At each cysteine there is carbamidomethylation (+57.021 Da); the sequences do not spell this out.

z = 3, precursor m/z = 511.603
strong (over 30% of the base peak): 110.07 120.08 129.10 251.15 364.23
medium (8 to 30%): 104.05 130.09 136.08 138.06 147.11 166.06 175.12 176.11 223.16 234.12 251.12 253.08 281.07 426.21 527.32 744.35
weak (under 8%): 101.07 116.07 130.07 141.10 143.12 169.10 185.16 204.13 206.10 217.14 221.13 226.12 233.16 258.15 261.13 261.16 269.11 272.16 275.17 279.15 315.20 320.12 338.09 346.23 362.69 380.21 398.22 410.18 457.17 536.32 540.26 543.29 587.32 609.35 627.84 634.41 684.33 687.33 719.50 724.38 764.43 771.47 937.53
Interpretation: TPSAEKSSKEGGLGGK (40%) or anything else (60%)
Precursor neutral mass: 1531.787 Da
Fragment matches: 147.11 is y1 | 204.13 is y2 | 261.16 is y3 | 129.10 is y1-18 | 130.09 is y1-17 | 258.15 is a3

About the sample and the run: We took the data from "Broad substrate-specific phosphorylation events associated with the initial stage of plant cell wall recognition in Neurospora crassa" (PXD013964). Sample: Neurospora crassa. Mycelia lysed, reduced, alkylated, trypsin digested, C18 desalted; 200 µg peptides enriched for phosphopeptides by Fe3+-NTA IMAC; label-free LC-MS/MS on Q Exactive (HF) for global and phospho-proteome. Sample details: strain: FGSC 2489; genotype: wild type; medium: Vogel's salts, pre-grown on 2% sucrose; treatment: cellobiose; dose: 0.5%; time: 2 minute. Cleavage enzyme: trypsin.